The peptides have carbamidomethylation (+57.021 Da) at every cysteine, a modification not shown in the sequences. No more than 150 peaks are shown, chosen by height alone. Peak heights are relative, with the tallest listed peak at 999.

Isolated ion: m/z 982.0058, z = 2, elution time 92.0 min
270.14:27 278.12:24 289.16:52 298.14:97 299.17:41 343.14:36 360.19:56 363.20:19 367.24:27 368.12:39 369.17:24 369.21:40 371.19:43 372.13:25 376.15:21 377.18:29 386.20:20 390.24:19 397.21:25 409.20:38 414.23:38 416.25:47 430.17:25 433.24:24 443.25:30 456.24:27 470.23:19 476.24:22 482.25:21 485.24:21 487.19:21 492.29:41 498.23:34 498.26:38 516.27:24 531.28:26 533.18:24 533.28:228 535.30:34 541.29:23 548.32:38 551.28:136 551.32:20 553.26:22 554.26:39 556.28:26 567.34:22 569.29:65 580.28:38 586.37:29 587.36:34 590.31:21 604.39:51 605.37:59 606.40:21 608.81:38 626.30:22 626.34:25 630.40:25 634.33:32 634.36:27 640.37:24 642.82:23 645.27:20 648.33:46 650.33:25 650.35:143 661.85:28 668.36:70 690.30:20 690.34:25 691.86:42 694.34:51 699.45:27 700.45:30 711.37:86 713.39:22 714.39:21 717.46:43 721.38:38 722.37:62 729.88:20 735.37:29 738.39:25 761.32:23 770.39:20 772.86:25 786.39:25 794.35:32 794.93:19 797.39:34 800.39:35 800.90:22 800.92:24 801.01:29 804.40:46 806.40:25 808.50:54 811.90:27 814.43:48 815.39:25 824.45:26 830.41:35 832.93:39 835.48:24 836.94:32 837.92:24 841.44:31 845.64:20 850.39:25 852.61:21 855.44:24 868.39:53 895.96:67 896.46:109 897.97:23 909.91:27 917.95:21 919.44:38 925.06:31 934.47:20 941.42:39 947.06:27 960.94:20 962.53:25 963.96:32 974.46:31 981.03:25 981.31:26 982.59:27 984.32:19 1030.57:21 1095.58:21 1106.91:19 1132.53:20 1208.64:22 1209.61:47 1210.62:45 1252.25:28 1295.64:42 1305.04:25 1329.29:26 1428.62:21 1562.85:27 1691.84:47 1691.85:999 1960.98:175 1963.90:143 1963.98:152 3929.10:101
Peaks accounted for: 289.16 is y2; 533.28 is y4; 634.33 is y5; 868.39 is y7; 1295.64 is y11; 648.33 is y11^2; 1691.85 is y15; 895.96 is y16^2; 369.21 is b4; 498.26 is b5; 569.29 is b6; 668.36 is b7; 804.40 is y7-CH4SO; 850.39 is y7-H2O; 1030.57 is y9-CH4SO; 837.92 is y15-NH3^2; 551.28 is b6-H2O; 650.35 is b7-H2O; 640.37 is a7; 298.14 is int. PEA; 397.21 is int. VPEA; 414.23 is int. VSNI; 896.46 is y16^2 isotope
Call: ATVPEAVSNIIM[+15.9949]STPFNR
Conf.: 99%
Other candidates: nothing close
Elemental formula: C85H139N23O28S | Error: +4.6 ppm | Protein: Probable acetolactate synthase small subunit (SPBC14C8.04, O60086) | Order not fixed by the main ion series: A1-T2, S8-I11, M12-S13, P15-F16, N17-R18

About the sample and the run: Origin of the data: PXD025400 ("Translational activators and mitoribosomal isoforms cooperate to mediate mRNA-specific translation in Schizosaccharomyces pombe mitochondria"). Sample organism: Schizosaccharomyces pombe 927. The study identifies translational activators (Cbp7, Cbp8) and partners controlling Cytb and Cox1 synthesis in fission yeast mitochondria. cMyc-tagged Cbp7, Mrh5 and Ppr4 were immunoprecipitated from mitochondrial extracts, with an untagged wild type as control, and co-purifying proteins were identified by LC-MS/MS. Recorded for this sample: material: mitochondria; extract: anti-cMyc immunoprecipitate. The digesting enzyme was trypsin. MS instrument: timsTOF Pro.